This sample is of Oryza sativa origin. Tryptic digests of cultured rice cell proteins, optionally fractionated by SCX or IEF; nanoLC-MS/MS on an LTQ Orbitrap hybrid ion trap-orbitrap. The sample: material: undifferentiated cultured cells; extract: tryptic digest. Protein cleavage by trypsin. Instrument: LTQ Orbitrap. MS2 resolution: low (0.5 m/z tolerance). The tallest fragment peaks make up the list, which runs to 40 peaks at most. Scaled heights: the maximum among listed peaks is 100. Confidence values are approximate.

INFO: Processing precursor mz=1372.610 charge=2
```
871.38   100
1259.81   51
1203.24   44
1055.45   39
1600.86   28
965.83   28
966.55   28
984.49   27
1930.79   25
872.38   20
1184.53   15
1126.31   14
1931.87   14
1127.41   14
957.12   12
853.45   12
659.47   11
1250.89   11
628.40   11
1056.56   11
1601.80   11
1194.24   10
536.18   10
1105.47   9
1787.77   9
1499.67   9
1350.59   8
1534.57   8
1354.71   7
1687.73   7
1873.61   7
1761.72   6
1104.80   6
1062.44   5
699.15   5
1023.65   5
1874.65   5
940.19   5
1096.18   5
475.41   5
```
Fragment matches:
| m/z | ion |
|---|---|
| 659.47 | y5 |
| 984.49 | y8 |
| 1055.45 | y9 |
| 1184.53 | y10 |
| 1499.67 | y12 |
| 1600.86 | y13 |
| 1930.79 | y16 |
| 965.83 | y16^2 |
| 1023.65 | y17^2 |
| 1105.47 | y18^2 |
| 1203.24 | y20^2 |
| 1259.81 | y21^2 |
| 536.18 | b5 |
| 699.15 | b6 |
| 957.12 | y16-18^2 |
| 1096.18 | y18-18^2 |
| 1194.24 | y20-18^2 |
| 940.19 | b9-18 |
| 1126.31 | b10-18 |
| 853.45 | b8-18 or y7-18 |
| 871.38 | y7 or b8 |
| 1250.89 | y21-18^2 or b21^2 |
| 1056.56 | y9 13C |
| 1601.80 | y13 13C |
| 1931.87 | y16 13C |
Matches:
  (-17.03)-QDIPVYDGSWTEWEALPDHDYPK (prob. 99%)
Modified residues: cyclisation to pyroglutamate on the N-terminus | Share of listed intensity explained: 78% | Residues the ladder does not order: Q1-D2, P4-V5, G8-W10, E12-W13, L16-D18, H19-K23